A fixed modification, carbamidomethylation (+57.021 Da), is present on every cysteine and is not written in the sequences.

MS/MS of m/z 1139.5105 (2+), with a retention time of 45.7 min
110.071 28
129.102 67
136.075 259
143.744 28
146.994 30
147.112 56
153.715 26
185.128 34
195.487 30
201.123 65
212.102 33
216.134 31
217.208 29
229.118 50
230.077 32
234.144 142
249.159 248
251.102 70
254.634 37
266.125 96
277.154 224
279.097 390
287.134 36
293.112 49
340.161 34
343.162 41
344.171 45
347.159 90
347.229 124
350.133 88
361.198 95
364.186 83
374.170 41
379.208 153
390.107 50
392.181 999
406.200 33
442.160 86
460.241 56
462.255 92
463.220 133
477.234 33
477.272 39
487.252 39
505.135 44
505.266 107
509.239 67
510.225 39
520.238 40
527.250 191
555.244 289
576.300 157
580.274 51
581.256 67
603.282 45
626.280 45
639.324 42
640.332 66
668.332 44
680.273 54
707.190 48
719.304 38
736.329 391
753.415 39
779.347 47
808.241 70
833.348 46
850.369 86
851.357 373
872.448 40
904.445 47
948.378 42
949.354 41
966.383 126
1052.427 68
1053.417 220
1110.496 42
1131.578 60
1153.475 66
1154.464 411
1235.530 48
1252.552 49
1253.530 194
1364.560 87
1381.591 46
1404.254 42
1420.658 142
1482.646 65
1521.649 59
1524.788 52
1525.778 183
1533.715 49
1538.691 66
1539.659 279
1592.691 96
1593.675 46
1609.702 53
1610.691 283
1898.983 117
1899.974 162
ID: YDLYIAGTQVTSDN(+0.98)CNDLSK 0.95
Chemical formula: C96H148N24O38S
Theoretical neutral mass: 2277.0107 Da
Precursor error: -1.9 ppm
Intensity explained: 68%
Backbone bonds with an ion: 18 of 19
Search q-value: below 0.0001
Precursor neutral mass: 2277.006 Da
Order taken from the database: Y1-D2
Assignments: 129.102 y1-H2O | 136.075 imm Y | 147.112 y1 | 185.128 internal-IA | 201.123 internal-VT | 216.134 y2-H2O | 229.118 internal-DL | 230.077 internal-ND | 234.144 y2 | 249.159 internal-LY-CO | 251.102 a2 | 277.154 internal-LY | 279.097 b2 | 287.134 internal-GTQ | 343.162 internal-NDL | 347.229 y3 | 364.186 a3 | 374.170 b3-H2O | 390.107 internal-N(+0.98)CN | 392.181 b3 | 462.255 y4 | 505.135 internal-DN(+0.98)CN | 505.266 internal-DLYI | 527.250 a4 | 555.244 b4 | 576.300 y5 | 640.332 a5 | 668.332 b5 | 719.304 y6-NH3 | 736.329 y6 | 833.348 y7-H2O | 851.357 y7 | 948.378 y8-H2O | 949.354 y8-NH3 | 966.383 y8 | 1053.417 y9 | 1154.464 y10 | 1235.530 y11-H2O | 1253.530 y11 | 1364.560 y12-NH3 | 1381.591 y12 | 1482.646 y13 | 1521.649 y14-H2O | 1539.659 y14 | 1592.691 y15-H2O | 1593.675 y15-NH3 | 1610.691 y15

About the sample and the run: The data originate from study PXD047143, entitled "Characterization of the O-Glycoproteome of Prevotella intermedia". Sample source (organism): Prevotella intermedia ATCC 25611 = DSM 20706. Conditions of this sample: strain: ATCC 25611. Proteolysis: trypsin. The experiment used Orbitrap Fusion Lumos as its mass spectrometer.